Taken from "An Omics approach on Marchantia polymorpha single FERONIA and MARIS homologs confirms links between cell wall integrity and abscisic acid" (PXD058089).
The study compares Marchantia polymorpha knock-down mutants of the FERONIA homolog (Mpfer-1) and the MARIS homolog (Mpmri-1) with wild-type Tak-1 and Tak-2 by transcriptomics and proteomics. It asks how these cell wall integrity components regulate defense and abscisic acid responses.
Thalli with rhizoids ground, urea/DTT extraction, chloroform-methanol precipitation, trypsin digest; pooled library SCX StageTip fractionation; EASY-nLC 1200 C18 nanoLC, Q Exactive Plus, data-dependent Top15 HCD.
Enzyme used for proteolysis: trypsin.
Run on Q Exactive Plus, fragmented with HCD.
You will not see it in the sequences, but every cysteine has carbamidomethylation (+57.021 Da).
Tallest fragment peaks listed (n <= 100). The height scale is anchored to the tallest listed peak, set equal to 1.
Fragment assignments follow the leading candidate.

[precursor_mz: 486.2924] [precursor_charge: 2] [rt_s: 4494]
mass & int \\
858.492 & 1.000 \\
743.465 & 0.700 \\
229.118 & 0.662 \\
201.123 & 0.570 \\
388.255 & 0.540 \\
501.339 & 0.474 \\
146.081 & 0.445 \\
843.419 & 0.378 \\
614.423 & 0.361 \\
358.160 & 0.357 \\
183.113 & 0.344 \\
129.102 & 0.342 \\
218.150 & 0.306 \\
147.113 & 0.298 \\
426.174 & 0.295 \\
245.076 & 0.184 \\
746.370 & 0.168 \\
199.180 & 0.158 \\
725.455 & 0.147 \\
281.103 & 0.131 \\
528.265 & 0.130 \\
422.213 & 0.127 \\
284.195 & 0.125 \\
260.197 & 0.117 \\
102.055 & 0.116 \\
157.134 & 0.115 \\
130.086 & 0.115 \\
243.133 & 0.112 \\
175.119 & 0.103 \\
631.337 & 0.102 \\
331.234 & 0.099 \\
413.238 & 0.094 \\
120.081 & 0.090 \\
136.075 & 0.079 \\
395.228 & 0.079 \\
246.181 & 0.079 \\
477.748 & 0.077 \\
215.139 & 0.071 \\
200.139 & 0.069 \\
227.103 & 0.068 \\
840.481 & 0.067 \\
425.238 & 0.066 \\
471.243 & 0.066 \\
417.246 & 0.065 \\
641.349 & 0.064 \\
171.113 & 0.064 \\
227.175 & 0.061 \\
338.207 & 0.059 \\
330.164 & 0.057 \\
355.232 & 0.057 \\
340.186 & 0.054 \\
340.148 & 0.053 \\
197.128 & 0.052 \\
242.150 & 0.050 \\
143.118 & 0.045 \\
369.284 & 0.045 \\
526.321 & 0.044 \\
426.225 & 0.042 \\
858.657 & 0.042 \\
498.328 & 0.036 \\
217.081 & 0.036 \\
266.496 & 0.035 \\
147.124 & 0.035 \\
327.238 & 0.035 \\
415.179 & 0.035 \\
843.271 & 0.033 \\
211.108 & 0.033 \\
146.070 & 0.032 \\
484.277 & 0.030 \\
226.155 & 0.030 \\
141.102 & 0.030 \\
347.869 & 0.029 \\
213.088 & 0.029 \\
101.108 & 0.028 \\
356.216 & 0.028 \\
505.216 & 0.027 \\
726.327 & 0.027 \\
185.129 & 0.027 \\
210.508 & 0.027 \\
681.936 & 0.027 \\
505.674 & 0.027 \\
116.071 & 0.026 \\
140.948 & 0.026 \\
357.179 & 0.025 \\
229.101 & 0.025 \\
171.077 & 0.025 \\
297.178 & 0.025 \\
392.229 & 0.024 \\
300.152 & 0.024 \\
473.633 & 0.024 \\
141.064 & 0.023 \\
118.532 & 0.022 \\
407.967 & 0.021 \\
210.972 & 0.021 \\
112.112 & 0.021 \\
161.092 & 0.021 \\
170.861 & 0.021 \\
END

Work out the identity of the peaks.
m/z 147.11: y1 +K
m/z 218.15: y2 +A
m/z 331.23: y3 +L
m/z 388.26: y4 +G
m/z 501.34: y5 +L
m/z 614.42: y6 +L
m/z 743.47: y7 +E
m/z 858.49: y8 +D
m/z 229.12: b2 +LD
m/z 358.16: b3 +E
m/z 471.24: b4 +L
m/z 641.35: b6 +LG
m/z 129.10: y1-H2O
m/z 130.09: y1-NH3
m/z 200.14: y2-H2O
m/z 725.46: y7-H2O
m/z 840.48: y8-H2O
m/z 211.11: b2-H2O
m/z 340.15: b3-H2O
m/z 201.12: a2
m/z 330.16: a3
m/z 143.12: int. LG-CO
m/z 157.13: int. LA-CO
m/z 171.11: int. LG
m/z 185.13: int. LA
m/z 199.18: int. LL-CO
m/z 215.14: int. EL-CO
m/z 217.08: int. DE-CO
m/z 227.18: int. LL
m/z 242.15: int. GLA
m/z 243.13: int. EL
m/z 245.08: int. DE
m/z 284.20: int. LLG
m/z 338.21: int. ELL-H2O
m/z 355.23: int. LGLA
m/z 356.22: int. ELL
m/z 413.24: int. ELLG
m/z 101.11: K immonium
m/z 102.06: E immonium

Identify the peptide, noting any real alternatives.
LDELLGLAK - near certain, 99%

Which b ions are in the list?
b2, b3, b4 and b6.